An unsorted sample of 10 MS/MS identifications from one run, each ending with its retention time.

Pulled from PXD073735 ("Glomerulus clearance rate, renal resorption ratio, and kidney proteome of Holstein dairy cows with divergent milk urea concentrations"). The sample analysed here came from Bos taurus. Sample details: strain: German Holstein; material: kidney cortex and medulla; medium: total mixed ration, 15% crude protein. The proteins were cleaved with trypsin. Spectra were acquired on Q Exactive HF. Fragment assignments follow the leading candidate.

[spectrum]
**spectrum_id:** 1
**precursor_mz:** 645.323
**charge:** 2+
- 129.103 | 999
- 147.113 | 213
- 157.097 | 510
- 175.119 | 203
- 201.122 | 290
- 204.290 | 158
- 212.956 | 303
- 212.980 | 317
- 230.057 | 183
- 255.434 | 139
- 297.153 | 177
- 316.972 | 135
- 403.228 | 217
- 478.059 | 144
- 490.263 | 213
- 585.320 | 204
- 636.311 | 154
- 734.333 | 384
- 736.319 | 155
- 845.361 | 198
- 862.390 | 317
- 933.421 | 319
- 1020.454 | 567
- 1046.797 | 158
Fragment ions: y1 (147.113), y4 (403.228), y5 (490.263), y7 (734.333), y8 (862.390), y9 (933.421), y10 (1020.454), b2 (157.097), y2-NH3 (201.122), y8-NH3 (845.361), a2 (129.103), prec-H2O++ (636.311)
Potential peptides: {"GVLSAQDESGQAK": "secure, 99%"}
Retention time: 26.4 min

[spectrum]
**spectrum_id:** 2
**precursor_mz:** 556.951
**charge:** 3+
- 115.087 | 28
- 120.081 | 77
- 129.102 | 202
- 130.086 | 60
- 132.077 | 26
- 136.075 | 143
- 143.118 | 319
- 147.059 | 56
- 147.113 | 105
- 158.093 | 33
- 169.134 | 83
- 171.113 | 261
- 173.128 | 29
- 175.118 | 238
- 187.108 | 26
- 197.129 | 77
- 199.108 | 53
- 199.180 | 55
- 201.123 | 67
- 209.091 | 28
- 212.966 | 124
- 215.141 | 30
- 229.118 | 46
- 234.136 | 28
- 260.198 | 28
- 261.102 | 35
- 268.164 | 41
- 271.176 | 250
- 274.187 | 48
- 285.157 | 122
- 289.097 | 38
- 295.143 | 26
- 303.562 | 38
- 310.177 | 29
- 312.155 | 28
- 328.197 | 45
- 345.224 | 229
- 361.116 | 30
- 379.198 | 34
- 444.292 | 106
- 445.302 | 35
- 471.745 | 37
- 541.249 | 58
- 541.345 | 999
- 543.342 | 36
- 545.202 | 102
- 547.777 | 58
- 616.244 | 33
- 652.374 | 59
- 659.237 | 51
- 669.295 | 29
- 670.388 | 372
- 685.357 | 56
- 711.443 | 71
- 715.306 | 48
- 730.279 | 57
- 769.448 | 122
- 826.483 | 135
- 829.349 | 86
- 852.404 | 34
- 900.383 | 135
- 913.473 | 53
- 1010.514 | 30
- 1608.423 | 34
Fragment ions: y1 (175.118), y2 (274.187), y3 (345.224), y4 (444.292), y5 (541.345), y5++ (271.176), y6 (670.388), y7 (769.448), b2 (171.113), b3 (285.157), b8 (829.349), b9 (900.383), y1-NH3 (158.093), y3-NH3 (328.197), y6-H2O (652.374), a2 (143.118), internal-PV-CO (169.134), internal-PV (197.129), internal-PT (199.108), internal-VE-CO (201.123), internal-VE (229.118), internal-PVA (268.164), internal-C(pam)DA (361.116), internal-PTGC(pam)D (545.202)
Potential peptides: {"AVNPTGC(pam)DAVEPVAVR": "secure, 99%"}
Retention time: 47.7 min

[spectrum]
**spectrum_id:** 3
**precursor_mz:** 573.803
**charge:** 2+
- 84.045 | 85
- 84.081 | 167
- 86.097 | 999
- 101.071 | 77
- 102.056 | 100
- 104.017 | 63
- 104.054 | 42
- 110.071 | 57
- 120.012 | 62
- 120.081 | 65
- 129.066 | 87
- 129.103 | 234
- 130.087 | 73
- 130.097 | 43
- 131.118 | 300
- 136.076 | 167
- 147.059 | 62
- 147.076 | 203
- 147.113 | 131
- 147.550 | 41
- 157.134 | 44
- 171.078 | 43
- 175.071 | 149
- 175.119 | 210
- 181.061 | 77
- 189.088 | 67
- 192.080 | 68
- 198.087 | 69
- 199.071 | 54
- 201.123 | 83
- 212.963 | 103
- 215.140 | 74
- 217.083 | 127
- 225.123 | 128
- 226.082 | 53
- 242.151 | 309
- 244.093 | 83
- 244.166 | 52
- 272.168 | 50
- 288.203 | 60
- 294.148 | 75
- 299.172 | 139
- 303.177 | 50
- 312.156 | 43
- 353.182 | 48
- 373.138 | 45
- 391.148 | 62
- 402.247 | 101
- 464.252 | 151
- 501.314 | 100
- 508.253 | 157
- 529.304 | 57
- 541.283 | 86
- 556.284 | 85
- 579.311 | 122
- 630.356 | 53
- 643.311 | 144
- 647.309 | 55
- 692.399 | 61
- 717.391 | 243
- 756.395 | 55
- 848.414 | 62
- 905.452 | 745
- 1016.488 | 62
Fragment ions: y1 (175.119), y2 (303.177), y3 (402.247), y4 (501.314), y5 (630.356), y6 (717.391), y8 (905.452), b2 (242.151), b3 (299.172), y9-NH3 (1016.488), y9-H2O++ (508.253), b2-NH3 (225.123), internal-SE-CO (189.088), internal-SE-H2O (199.071), internal-SE (217.083), imm E-H2O (84.045), imm L/I (86.097), imm Q (101.071), imm E (102.056), imm M (104.054)
Potential peptides: {"LQGMSEVVQR": "secure, 99%"}
Retention time: 39.5 min

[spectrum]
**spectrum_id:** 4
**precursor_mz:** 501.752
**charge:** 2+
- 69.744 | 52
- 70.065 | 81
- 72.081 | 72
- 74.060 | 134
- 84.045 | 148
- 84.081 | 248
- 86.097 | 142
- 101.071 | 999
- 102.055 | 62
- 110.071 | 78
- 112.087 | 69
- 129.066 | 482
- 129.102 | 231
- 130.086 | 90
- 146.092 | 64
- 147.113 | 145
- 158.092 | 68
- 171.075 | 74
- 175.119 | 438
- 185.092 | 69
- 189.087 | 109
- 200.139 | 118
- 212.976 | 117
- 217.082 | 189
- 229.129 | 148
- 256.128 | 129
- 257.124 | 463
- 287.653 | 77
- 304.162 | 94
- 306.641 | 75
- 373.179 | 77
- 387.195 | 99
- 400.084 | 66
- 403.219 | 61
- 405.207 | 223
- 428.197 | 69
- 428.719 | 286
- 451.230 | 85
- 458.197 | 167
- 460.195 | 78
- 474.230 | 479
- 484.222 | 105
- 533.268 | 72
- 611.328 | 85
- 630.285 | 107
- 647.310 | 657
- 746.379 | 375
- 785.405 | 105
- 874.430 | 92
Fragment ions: y1 (175.119), y2 (304.162), y3 (405.207), y4 (533.268), y5 (647.310), y6 (746.379), y7 (874.430), b2 (129.066), b3 (257.124), y1-NH3 (158.092), y3-H2O (387.195), y5-NH3 (630.285), y7-H2O++ (428.719), a2 (101.071), a3 (229.129), imm V (72.081), imm T (74.060), imm E-H2O (84.045), imm E (102.055), imm R-NH3 (112.087)
Potential peptides: {"GAQVNQTER": "secure, 99%"}
Retention time: 9.7 min

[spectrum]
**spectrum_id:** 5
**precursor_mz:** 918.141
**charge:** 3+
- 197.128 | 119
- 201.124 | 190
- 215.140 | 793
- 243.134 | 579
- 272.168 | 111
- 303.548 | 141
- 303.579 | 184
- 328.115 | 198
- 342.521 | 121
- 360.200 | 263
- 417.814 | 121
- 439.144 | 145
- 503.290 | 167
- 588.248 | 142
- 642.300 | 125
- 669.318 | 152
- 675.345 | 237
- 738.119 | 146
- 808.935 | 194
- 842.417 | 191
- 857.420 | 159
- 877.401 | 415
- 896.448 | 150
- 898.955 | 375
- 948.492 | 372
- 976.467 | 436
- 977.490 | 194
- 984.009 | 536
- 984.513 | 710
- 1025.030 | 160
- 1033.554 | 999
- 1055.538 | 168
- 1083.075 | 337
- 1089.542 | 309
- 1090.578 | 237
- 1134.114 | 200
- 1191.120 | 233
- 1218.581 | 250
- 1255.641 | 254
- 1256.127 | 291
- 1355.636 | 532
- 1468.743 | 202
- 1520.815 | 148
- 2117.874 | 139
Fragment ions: y3 (360.200), y6 (675.345), y8 (877.401), y9 (976.467), y10 (1089.542), y11 (1218.581), y12 (1355.636), y13 (1468.743), y15++ (842.417), y16++ (898.955), y17++ (948.492), y18++ (984.009), y19++ (1033.554), y20++ (1083.075), y22++ (1191.120), y23++ (1255.641), b2 (243.134), b5 (588.248), b8 (857.420), y19-NH3++ (1025.030), b6-H2O (669.318), a2 (215.140), internal-TV (201.124), y18++ M+1 (984.513)
Potential peptides: {"LEEDTVVAVLNTIHEIVSDSLDNAR": "secure, 99%"}
Retention time: 91.5 min

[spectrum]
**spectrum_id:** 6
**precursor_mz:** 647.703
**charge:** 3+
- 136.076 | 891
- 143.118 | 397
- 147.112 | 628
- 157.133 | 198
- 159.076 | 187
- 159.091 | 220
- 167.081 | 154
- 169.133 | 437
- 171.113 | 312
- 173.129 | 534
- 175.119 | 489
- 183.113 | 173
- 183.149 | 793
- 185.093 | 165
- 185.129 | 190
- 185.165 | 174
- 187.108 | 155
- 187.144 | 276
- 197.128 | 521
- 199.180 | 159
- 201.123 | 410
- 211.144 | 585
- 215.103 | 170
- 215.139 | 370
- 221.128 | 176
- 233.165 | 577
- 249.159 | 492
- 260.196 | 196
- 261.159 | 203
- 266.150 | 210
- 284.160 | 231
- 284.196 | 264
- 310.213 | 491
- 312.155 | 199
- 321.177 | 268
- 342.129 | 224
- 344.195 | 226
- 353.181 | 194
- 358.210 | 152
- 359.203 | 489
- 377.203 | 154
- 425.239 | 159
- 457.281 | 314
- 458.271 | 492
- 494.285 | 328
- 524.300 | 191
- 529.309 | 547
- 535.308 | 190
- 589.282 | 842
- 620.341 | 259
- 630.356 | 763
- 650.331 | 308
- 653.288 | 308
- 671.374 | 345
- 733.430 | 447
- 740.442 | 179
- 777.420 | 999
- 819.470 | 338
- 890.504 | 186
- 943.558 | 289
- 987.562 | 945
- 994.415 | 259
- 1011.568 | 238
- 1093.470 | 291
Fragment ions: y1 (175.119), y3 (359.203), y4 (458.271), y5 (529.309), y6 (630.356), y7 (777.420), y8 (890.504), y9 (987.562), y9++ (494.285), b2 (215.103), b3 (312.155), b5 (524.300), b6 (671.374), y4-NH3++ (221.128), y10-NH3++ (535.308), a2 (187.108), a3 (284.160), internal-PVL (310.213), internal-LFP (358.210), internal-DPVL (425.239), internal-PVLF (457.281)
Potential peptides: {"VDPVLFPSVPLFTAVPSR": "probable, 90%"}
Retention time: 88.3 min

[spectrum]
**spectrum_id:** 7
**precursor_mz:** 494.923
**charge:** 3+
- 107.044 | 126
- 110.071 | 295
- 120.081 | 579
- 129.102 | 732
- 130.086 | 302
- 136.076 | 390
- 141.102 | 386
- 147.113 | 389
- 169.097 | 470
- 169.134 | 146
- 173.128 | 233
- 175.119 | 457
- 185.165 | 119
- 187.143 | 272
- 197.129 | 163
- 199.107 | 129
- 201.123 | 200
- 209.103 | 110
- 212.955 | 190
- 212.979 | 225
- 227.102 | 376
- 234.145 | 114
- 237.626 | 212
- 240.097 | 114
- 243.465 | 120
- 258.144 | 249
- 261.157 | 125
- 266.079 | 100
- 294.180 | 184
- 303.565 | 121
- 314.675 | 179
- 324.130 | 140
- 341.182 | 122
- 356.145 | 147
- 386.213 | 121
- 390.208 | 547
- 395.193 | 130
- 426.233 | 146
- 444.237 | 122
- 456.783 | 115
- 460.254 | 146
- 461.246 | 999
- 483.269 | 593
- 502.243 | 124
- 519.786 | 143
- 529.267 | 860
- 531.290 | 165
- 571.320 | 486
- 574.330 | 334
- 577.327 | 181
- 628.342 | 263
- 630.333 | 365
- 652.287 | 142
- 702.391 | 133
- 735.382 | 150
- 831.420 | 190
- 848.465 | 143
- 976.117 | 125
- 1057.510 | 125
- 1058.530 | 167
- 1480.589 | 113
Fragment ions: y1 (175.119), y3 (390.208), y4 (461.246), y5 (574.330), y6 (702.391), y9++ (529.267), b3 (258.144), b5 (426.233), internal-PEE (356.145), internal-PAPE (395.193)
Potential peptides: {"SGLPAPEEQLASQR": "secure, 99%"}
Retention time: 47.9 min

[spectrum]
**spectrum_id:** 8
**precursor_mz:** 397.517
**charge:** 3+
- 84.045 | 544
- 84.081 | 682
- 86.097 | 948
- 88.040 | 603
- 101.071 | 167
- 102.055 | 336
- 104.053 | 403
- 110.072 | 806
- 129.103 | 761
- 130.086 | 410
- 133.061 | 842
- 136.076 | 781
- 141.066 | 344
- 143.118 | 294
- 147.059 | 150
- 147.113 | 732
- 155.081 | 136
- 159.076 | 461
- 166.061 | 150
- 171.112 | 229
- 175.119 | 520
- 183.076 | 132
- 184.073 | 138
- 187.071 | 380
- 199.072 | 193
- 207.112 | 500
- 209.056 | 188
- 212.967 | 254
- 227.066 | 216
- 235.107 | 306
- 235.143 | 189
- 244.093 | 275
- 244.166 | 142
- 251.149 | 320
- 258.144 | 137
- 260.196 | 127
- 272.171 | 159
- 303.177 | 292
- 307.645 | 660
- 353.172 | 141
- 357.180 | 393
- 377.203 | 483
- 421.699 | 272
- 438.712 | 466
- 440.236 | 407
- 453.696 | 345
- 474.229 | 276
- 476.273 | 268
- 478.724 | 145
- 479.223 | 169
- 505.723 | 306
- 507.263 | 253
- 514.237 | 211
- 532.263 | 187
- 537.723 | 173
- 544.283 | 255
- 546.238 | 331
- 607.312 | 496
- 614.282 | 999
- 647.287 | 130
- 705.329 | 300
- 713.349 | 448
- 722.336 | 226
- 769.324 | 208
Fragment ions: y1 (175.119), y2 (303.177), y3 (440.236), y4 (614.282), y4++ (307.645), y5 (713.349), y5++ (357.180), y6++ (438.712), y7++ (474.229), b2 (244.093), b2-NH3 (227.066), a1 (88.040), imm Q-NH3 (84.045), imm Q (101.071), imm H (110.072), imm Y (136.076)
Potential peptides: {"DQAYVC(pam)HQR": "secure, 99%"}
Retention time: 16.8 min

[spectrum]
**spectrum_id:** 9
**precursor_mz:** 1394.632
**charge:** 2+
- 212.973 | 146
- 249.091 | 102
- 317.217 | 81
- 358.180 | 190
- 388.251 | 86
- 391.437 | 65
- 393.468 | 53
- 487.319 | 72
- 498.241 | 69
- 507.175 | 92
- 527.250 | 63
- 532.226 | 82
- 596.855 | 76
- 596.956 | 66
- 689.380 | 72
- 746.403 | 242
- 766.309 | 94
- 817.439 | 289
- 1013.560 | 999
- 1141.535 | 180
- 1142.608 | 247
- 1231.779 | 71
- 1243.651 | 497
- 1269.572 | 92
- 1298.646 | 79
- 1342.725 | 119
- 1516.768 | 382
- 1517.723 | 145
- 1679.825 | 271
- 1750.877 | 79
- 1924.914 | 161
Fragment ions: y3 (317.217), y4 (388.251), y5 (487.319), y7 (689.380), y8 (746.403), y9 (817.439), y11 (1013.560), y12 (1142.608), y13 (1243.651), y14 (1342.725), y15 (1516.768), y16 (1679.825), y17 (1750.877), y18 (1924.914), y21++ (1141.535), b2 (249.091), b4 (507.175), internal-PLM(ox) (358.180), internal-PLM(ox)C(pam) (532.226)
Potential peptides: {"M(ox)TEEPLM(ox)C(pam)AYC(pam)VTEPVAGSDVAGIK": "secure, 99%"}
Retention time: 70.7 min

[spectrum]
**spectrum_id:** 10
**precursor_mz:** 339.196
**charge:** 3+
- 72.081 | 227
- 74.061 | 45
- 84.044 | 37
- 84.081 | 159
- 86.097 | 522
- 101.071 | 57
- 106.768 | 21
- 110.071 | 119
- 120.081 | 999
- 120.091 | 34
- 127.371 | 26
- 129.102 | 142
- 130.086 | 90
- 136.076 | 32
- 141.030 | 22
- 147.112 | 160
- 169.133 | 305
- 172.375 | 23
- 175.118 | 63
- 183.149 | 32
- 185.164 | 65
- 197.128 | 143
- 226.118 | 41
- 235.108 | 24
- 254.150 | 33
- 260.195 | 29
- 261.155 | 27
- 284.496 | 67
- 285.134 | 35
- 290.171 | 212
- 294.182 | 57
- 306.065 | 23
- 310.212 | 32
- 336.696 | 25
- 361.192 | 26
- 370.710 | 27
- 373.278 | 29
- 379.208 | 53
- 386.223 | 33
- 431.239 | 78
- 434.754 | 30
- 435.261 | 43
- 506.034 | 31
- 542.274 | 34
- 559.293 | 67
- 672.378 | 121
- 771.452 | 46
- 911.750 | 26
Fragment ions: y1 (147.112), y1++ (74.061), y2 (294.182), y3 (431.239), y4 (559.293), y5 (672.378), y5++ (336.696), y6 (771.452), y6++ (386.223), y7++ (434.754), y7+++ (290.171), y1-H2O (129.102), y1-NH3 (130.086), y4-NH3 (542.274), internal-PV-CO (169.133), internal-PV (197.128), internal-HF (285.134), internal-PVI (310.212), internal-IQH (379.208), imm V (72.081), imm Q-NH3 (84.044), imm K-NH3 (84.081), imm L/I (86.097), imm Q (101.071), imm H (110.071), imm F (120.081)
Potential peptides: {"FPVIQHFK": "secure, 99%"}
Retention time: 51.8 min